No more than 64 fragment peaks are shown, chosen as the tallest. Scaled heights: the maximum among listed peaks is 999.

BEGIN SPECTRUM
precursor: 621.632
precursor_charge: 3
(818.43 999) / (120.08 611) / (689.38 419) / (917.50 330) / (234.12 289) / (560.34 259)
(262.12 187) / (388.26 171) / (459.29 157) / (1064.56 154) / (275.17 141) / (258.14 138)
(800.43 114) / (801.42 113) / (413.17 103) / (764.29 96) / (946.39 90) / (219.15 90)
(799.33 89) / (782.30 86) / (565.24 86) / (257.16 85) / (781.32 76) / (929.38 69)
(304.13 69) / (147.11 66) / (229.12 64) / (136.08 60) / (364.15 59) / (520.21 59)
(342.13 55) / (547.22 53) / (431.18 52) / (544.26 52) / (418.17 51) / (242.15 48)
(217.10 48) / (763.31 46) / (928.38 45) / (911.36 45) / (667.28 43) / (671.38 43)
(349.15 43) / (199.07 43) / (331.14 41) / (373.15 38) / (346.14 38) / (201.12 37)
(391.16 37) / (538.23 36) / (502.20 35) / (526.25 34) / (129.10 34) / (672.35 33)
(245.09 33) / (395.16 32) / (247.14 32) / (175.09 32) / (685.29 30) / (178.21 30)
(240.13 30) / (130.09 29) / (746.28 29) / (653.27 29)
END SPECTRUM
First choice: NFSSFSEFVEETALQK
Match probability: 99%
Mods: none
Molecular formula: C84H123N19O29
Calculated mass: 1861.8734 Da
Intensity explained: 78%
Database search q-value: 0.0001
Taxon: Trichoplusia ni
Measured neutral mass: 1861.874 Da
Order not fixed by the main ion series: N1-F2, S4-E7
Explained peaks: imm. F 120.08 | y1-H2O 129.10 | y1-NH3 130.09 | y1 147.11 | int(VE-CO) 201.12 | int(FV-CO) 219.15 | int(VE) 229.12 | a2 234.12 | int(LQ) 242.15 | b2-NH3 245.09 | int(FV) 247.14 | y2-H2O 257.16 | y2-NH3 258.14 | b2 262.12 | y2 275.17 | b3-H2O 331.14 | int(FSE-H2O) 346.14 | b3 349.15 | int(FSE) 364.15 | y3 388.26 | b4-H2O 418.17 | int(EETA) 431.18 | y4 459.29 | y5 560.34 | b5-H2O 565.24 | y6-H2O 671.38 | y6-NH3 672.35 | y6 689.38 | b7-H2O 781.32 | b7-NH3 782.30 | b7 799.33 | y7 818.43 | y8 917.50 | b8-H2O 928.38 | b8 946.39 | y9 1064.56

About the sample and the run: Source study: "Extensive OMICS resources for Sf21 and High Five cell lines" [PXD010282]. The study's record names Spodoptera frugiperda and Trichoplusia ni. Experimental condition: strain: High Five; material: cells; extract: tryptic peptides, high pH reversed-phase prefractionated; method: MaxQuant Andromeda peak list, HCD FTMS. Enzyme: trypsin. Multiply charged fragments may be listed at their singly charged m/z, since the data were charge-deconvoluted.